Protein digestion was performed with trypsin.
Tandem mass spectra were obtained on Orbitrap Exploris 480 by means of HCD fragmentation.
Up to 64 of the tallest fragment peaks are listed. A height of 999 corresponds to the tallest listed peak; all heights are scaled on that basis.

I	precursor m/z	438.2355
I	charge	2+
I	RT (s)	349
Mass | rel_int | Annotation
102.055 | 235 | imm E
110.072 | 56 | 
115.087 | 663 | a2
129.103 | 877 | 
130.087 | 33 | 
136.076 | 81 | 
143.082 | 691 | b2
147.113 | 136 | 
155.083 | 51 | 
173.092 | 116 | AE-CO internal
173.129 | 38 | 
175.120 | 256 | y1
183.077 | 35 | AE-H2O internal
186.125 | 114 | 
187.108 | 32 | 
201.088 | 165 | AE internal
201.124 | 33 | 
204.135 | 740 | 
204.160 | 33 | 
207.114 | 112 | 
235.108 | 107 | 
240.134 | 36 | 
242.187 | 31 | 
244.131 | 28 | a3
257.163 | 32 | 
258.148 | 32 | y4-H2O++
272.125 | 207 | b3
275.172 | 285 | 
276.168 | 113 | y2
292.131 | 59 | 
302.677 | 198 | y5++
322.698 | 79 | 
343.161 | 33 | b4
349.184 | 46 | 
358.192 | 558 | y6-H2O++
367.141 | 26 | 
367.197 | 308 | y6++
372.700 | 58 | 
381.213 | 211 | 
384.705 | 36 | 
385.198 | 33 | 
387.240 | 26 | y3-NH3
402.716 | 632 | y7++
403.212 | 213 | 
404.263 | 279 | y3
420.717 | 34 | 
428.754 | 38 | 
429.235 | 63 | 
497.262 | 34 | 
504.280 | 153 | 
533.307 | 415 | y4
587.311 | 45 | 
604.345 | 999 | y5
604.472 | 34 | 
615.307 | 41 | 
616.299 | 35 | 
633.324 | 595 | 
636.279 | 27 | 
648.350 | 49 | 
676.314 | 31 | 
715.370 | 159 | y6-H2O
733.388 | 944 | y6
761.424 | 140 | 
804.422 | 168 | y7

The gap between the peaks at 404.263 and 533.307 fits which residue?
The residue mass of glutamate (E) is 129.043, which matches the gap of 129.044.

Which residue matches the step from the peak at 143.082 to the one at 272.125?
A difference of 129.043 is observed; it matches glutamate (E), residue mass 129.043.

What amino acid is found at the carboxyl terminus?
The residue is arginine (R).

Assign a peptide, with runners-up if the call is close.
AAEAEKTR
Certainty: secure

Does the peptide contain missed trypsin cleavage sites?
1 missed, following K6.